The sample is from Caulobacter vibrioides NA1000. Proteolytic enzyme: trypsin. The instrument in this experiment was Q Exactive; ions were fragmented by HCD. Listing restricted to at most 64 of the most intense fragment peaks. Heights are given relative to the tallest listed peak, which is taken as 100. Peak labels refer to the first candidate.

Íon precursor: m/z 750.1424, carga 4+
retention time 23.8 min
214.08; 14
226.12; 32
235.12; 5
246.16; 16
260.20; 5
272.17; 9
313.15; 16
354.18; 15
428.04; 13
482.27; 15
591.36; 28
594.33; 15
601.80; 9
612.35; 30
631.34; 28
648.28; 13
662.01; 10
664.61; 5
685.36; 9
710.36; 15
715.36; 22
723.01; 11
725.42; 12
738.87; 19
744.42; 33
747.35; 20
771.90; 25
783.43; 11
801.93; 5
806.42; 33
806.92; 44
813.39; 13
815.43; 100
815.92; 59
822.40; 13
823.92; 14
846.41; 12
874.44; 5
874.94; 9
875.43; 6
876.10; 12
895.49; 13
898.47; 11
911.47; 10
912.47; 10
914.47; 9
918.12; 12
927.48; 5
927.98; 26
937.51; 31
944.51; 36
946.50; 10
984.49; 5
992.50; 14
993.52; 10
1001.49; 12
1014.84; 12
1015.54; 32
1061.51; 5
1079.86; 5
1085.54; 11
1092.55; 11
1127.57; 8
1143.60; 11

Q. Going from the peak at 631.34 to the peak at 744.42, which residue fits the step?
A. With a residue mass of 113.08, leucine or isoleucine (L/I) matches the gap of 113.08.

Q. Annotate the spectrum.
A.
260.20 → y2 +LK
631.34 → y5 +NEQ
744.42 → y6 +L
944.51 → y8 +EA
1015.54 → y9 +A
1143.60 → y10 +Q
648.28 → b5
747.35 → b6 +V
846.41 → b7 +V
715.36 → b12^2+
771.90 → b13^2+ +I
815.43 → b14^2+ +S
927.98 → b16^2+ +PQ
685.36 → b18^3+ +QA
1127.57 → b20^2+ +EA
927.48 → y8-NH3
806.42 → b14-H2O^2+
806.92 → b14-NH3^2+
354.18 → a3
226.12 → internal PQ
313.15 → internal SPQ

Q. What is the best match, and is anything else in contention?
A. {"AFYEHVVIARQDISPQQAEALNEQLK": "confident"}

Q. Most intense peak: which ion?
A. m/z 815.43 is labelled b14^2+, which refers to the first 14 residues (AFYEHVVIARQDIS), charge 2+.

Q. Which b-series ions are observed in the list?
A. b5, b6, b7, b12, b13, b14, b16, b18 and b20.